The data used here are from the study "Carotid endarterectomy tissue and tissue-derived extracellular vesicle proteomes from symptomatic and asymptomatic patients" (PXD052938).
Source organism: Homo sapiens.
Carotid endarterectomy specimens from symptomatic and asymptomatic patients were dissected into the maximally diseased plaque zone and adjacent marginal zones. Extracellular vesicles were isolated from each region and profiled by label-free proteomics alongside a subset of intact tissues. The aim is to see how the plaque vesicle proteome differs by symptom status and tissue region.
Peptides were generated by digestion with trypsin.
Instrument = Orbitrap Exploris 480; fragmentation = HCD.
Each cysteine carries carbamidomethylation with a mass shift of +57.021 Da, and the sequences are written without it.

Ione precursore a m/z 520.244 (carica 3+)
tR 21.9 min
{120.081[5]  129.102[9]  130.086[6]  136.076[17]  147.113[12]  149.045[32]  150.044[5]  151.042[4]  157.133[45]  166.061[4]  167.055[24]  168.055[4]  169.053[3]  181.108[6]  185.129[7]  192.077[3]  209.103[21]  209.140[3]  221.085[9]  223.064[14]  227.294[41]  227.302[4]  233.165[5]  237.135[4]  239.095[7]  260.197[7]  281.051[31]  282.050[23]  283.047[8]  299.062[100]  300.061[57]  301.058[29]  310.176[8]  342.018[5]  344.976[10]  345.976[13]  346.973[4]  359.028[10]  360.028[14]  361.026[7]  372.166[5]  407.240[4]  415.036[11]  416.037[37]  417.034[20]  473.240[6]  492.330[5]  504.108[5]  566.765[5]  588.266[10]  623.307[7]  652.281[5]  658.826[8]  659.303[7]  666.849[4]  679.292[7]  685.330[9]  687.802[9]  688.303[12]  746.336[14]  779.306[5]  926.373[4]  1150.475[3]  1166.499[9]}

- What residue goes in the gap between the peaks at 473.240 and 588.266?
  Observed 115.026, residue mass 115.027, matched to aspartate (D).

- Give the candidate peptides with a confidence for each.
  AIAHYEQSADYYK [99%]

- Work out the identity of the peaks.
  {"y1-H2O": 129.10, "y1-NH3": 130.09, "immonium Y": 136.08, "y1": 147.11, "a2": 157.13, "b2": 185.13, "y2": 310.18, "internal AHY": 372.17, "y3": 473.24, "y4": 588.27, "y10 2+": 652.28, "y5": 659.30, "y11-NH3 2+": 679.29, "b6": 685.33, "y11 2+": 687.80, "y11 2+ isotope": 688.30, "y6": 746.34, "y9": 1166.50}

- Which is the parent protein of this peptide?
  Alpha-soluble NSF attachment protein (NAPA, P54920), residues 141 to 153 (not unique: other genes encoding it, 1).